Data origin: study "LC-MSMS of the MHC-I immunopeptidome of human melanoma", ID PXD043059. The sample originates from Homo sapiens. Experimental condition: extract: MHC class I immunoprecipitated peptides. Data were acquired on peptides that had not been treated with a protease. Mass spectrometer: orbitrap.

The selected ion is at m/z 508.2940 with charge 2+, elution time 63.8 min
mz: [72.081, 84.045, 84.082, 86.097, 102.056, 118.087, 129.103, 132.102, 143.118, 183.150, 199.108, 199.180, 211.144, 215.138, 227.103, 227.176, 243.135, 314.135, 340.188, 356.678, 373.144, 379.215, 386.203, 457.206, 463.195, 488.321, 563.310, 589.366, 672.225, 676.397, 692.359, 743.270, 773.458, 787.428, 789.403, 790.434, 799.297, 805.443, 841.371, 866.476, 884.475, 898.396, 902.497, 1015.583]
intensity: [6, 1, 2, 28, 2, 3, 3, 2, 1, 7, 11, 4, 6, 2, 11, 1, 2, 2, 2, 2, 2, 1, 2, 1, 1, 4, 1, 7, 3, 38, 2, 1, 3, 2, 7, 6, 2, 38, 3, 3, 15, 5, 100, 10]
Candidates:
1. LPESTSLRL (98%)
Calculated mass: 1014.5710 Da; Bonds covered: 6 of 8; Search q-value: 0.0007; Precursor neutral mass: 1014.573 Da; Order not fixed by the main ion series: S6-R8
Peak identities: 84.045 imm. E-H2O | 86.097 imm. L/I | 102.056 imm. E | 132.102 y1+ | 183.150 a2+ | 199.108 internal-PE-CO | 211.144 b2+ | 227.103 internal-PE | 314.135 internal-PES | 340.188 b3+ | 488.321 y4+ | 589.366 y5+ | 676.397 y6+ | 787.428 y7-H2O+ | 805.443 y7+ | 866.476 b8-H2O+ | 902.497 y8+ | 1015.583 precursor+